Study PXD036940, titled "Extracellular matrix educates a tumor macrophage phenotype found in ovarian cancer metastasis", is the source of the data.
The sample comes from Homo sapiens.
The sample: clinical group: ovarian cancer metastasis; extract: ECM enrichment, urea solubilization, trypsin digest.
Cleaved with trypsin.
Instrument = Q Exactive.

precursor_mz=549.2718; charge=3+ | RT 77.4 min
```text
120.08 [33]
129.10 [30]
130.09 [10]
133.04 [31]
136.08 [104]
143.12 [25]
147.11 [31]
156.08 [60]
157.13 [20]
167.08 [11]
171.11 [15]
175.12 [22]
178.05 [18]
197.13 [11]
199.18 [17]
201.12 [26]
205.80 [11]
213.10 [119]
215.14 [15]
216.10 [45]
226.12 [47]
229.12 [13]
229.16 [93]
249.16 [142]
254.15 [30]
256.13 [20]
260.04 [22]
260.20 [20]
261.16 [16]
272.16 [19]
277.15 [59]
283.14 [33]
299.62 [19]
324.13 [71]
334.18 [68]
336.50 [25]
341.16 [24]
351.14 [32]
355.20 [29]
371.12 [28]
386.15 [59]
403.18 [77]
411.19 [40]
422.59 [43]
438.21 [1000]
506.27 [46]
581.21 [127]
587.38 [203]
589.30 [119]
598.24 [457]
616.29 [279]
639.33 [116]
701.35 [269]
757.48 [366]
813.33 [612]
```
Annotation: 156.08 y1, 213.10 y2, 341.16 y3, 438.21 y4, 598.24 y5, 299.62 y5(2+), 813.33 y7, 277.15 b2, 334.18 b3, 324.13 y3-17, 581.21 y5-17, 249.16 a2, 143.12 int. GI-28, 171.11 int. GI, 197.13 int. IT-18, 201.12 int. LS, 215.14 int. IT, 216.10 int. SQ, 226.12 int. PQ, 254.15 int. GIT-18, 272.16 int. GIT, 283.14 int. PQG, 386.15 int. QC[Carbamidomethyl]P, 133.04 imm. C(cam), 136.08 imm. Y
Possible identities: {"LYGITTALSQC[Carbamidomethyl]PQGH": "99%"}
Modifications: carbamidomethylation on C11; Chemical formula: C71H112N20O23S; Bonds covered: 8 of 14; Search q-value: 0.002; Source protein: Nidogen-1 (NID1, P14543); Organism: Homo sapiens; Order not shown by the fragments: L1-Y2, I4-L8, S9-Q10